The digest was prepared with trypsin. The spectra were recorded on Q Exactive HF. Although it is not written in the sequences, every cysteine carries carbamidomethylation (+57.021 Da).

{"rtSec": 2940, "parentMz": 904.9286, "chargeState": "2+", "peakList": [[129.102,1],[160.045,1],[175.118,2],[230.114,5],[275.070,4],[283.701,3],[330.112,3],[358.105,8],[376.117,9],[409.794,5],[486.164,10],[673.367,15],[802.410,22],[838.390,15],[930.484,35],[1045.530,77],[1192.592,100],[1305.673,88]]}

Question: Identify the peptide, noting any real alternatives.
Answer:
  [Formyl]-MDTQLFDKEEQLQR	90%

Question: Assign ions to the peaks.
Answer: {"b(1)+": 160.045, "y(1)+": 175.118, "internal-TQ": 230.114, "b(2)+": 275.070, "b(3)-H2O+": 358.105, "b(3)+": 376.117, "b(4)-H2O+": 486.164, "y(5)+": 673.367, "y(6)+": 802.410, "y(7)+": 930.484, "y(8)+": 1045.530, "y(9)+": 1192.592, "y(10)+": 1305.673}

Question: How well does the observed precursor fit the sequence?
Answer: Computed m/z 904.9278, giving +0.9 ppm error.

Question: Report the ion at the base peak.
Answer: It is y(9)+ at m/z 1192.592: the last 9 residues (FDKEEQLQR), charge 1+.

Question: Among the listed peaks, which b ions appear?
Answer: b1, b2 and b3.

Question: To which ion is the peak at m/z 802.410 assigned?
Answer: Peak at m/z 802.410, assigned y(6)+: the last 6 residues (EEQLQR), charge 1+.